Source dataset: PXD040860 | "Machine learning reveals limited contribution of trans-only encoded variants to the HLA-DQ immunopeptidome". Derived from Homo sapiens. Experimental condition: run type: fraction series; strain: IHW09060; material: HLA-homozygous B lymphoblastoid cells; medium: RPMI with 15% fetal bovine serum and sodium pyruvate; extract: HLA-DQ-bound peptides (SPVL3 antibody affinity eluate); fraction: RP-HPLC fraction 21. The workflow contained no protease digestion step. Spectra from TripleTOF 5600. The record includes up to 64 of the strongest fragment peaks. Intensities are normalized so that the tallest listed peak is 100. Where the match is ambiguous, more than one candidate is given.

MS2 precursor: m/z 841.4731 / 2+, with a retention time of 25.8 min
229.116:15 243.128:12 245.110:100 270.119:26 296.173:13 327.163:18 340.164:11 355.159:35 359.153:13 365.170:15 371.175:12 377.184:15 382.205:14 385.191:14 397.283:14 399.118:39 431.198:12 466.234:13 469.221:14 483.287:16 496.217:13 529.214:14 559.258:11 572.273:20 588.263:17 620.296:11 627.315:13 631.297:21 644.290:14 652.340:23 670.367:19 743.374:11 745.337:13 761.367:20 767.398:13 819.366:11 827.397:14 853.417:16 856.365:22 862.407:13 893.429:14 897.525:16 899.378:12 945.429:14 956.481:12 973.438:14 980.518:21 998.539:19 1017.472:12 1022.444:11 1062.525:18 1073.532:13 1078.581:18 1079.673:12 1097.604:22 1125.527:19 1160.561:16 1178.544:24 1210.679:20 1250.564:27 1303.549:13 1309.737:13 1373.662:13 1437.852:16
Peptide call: IGQQATAQVTVIVQPE - 90%
Modifications: none
Calculated mass: 1680.9046 Da
Bonds covered: 6 of 15
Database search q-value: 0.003
From protein: Dyslexia-associated protein KIAA0319-like protein (KIAA0319L, Q8IZA0)
Location: 579-594
Observed mass: 1680.932 Da
Residues the ladder does not order: I1-A7, Q8-T10, P15-E16
Labelled peaks:
m/z 245.110: y2
m/z 670.367: b7
m/z 998.539: b10
m/z 1097.604: b11
m/z 1210.679: b12
m/z 1309.737: b13
m/z 1437.852: b14
m/z 355.159: y3-H2O
m/z 652.340: b7-H2O
m/z 980.518: b10-H2O
m/z 385.191: internal-GQQA